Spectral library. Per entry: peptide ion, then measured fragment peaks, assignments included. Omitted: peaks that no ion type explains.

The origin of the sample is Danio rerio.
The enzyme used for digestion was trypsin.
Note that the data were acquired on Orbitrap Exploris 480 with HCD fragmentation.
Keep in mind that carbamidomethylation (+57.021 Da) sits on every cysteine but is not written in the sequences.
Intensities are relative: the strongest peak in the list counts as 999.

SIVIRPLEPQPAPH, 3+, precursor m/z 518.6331
<pre>
110.072[74] immonium H
156.077[237] y1
173.129[999] a2
201.124[449] b2
235.121[207] y2-18
253.130[572] y2
323.669[40] y6^2
324.169[49] y3
369.265[36] int VIR
421.221[198] y4
532.254[42] y5-17
627.851[43] y11^2
646.336[63] y6
677.389[168] y12^2
775.373[82] y7
880.564[51] a8
908.559[173] b8
</pre>
Match confidence: 0.99

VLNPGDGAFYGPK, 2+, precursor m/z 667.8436
<pre>
120.081[557] immonium F
129.103[140] y1-18
136.077[195] immonium Y
147.113[132] y1
185.165[747] a2
213.160[717] b2
270.109[103] int PGD
301.187[190] y3
327.205[192] b3
464.254[214] y4
504.746[464] y10^2
505.243[481] y10^2 M+1
611.326[129] y5
739.379[353] y7
854.408[168] y8
911.429[469] y9
1008.481[999] y10
1105.505[100] y11-17
1122.525[215] y11
</pre>
Match confidence: 0.99